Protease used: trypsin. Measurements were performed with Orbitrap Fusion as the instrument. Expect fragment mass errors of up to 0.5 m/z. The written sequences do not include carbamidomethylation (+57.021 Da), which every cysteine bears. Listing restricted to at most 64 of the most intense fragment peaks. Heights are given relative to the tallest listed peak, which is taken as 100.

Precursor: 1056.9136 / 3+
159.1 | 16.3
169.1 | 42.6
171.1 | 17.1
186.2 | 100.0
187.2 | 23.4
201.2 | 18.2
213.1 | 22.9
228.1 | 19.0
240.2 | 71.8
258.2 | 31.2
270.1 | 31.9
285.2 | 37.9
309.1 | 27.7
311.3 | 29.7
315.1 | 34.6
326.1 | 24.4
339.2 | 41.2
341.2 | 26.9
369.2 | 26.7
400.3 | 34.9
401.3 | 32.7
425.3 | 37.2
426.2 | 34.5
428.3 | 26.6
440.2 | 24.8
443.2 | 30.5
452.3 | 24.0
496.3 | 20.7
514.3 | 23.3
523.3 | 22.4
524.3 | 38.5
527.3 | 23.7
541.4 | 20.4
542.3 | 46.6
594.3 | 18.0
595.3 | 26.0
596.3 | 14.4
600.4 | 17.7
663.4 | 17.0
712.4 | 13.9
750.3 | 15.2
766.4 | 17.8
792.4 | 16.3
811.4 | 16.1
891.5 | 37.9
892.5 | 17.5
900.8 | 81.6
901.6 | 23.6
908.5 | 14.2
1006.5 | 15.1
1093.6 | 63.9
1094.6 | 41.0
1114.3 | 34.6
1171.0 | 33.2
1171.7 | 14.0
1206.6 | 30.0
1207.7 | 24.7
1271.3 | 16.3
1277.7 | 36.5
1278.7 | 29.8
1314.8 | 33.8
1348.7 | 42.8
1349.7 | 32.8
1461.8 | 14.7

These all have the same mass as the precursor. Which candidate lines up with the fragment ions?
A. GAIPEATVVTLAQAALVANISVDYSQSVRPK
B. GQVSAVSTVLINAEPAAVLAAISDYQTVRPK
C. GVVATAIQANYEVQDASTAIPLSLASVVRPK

B, that is, GQVSAVSTVLINAEPAAVLAAISDYQTVRPK.

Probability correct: 99%
What each peak is:
400.3 y3
600.4 y5
891.5 y7
1006.5 y8
1093.6 y9
1206.6 y10
1277.7 y11
1348.7 y12
1461.8 y13
900.8 y17^2+
1114.3 y21^2+
1171.0 y22^2+
186.2 b2
285.2 b3
443.2 b5
542.3 b6
169.1 b2-NH3
425.3 b5-H2O
524.3 b6-H2O
712.4 b8-H2O
811.4 b9-H2O
514.3 a6
892.5 y7 iso1
1094.6 y9 iso1
1207.7 y10 iso1
1278.7 y11 iso1
1349.7 y12 iso1